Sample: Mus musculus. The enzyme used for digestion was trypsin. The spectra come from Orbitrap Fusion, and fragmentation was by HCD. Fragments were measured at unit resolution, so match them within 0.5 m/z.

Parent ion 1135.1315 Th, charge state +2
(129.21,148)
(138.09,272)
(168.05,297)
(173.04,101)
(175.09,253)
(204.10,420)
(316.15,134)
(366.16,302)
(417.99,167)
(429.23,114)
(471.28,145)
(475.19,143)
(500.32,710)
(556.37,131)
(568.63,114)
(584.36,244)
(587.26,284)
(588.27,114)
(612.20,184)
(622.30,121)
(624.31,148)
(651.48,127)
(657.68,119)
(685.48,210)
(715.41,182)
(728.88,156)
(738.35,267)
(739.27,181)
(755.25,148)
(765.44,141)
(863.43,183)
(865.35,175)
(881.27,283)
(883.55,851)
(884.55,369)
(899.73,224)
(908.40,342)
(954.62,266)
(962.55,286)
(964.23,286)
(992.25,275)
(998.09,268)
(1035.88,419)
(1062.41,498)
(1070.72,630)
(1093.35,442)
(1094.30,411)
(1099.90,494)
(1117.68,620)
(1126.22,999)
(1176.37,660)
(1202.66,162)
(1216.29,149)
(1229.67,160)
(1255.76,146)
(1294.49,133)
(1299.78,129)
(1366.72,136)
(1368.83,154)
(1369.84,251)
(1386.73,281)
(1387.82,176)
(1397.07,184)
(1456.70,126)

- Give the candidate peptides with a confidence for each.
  {"KAASLLTQSGLASSAPAKSPGAQK": "99%"}

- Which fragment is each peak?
  y1-H2O: 129.21
b5: 471.28
y5: 500.32
a6: 556.37
b6: 584.36
y6: 587.26
y6 isotope: 588.27
b7: 685.48
y7: 715.41
y16++: 728.88
y9: 883.55
y9 isotope: 884.55
y10: 954.62
b22++: 998.09
y22++: 1035.88
b23++ or y23-H2O++: 1062.41
b11: 1070.72
parent-H2O++: 1126.22
b15-H2O: 1368.83
y15: 1369.84
b15: 1386.73
b15 isotope: 1387.82
y16: 1456.70

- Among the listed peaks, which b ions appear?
  b5, b6, b7, b11, b15 and b22.

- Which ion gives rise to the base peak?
  The peak at m/z 1126.22 is parent-H2O++: the whole peptide after loss of water.